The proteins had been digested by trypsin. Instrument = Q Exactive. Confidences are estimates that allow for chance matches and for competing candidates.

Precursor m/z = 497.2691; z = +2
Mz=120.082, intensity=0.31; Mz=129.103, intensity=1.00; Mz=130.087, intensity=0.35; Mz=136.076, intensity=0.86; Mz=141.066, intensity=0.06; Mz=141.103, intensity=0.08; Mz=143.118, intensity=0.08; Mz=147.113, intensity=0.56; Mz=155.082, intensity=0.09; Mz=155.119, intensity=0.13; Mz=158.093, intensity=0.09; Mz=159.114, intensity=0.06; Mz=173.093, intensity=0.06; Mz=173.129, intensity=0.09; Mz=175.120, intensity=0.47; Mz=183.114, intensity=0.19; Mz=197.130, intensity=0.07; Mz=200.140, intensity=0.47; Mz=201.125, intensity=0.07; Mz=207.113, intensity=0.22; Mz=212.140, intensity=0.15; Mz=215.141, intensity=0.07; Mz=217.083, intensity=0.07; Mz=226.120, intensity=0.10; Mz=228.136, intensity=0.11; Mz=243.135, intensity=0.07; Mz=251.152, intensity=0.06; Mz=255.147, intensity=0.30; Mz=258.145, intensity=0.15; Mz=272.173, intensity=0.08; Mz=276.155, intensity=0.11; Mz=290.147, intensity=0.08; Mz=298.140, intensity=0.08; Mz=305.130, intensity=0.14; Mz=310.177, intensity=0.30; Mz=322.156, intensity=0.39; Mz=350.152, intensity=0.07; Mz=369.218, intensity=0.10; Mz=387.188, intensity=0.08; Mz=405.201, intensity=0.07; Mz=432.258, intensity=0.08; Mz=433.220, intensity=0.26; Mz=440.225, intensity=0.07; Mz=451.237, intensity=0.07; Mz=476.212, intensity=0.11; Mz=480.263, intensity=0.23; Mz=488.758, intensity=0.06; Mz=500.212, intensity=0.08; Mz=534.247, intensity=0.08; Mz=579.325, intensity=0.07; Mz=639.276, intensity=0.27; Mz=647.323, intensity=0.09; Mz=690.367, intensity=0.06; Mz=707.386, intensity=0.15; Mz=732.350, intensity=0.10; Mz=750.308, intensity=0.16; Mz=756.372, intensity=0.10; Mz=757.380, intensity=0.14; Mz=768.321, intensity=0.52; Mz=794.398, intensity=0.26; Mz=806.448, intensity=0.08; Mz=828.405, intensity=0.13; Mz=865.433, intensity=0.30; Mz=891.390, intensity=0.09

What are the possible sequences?
1) KAFLEEEK (confidence 0.99)

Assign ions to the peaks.
147.113 y1, 276.155 y2, 405.201 y3, 534.247 y4, 647.323 y5, 794.398 y6, 865.433 y7, 433.220 y7 2+, 200.140 b2, 129.103 y1-H2O, 130.087 y1-NH3, 258.145 y2-H2O, 387.188 y3-H2O, 183.114 b2-NH3, 488.758 prec-NH3 2+, 120.082 Imm-F

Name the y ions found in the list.
y1, y2, y3, y4, y5, y6 and y7.

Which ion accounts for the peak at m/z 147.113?
m/z 147.113 is due to y1, that is, the last residue (K), charge 1+.

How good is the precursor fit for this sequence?
The calculated m/z comes out at 497.2662, for an error of +5.8 ppm.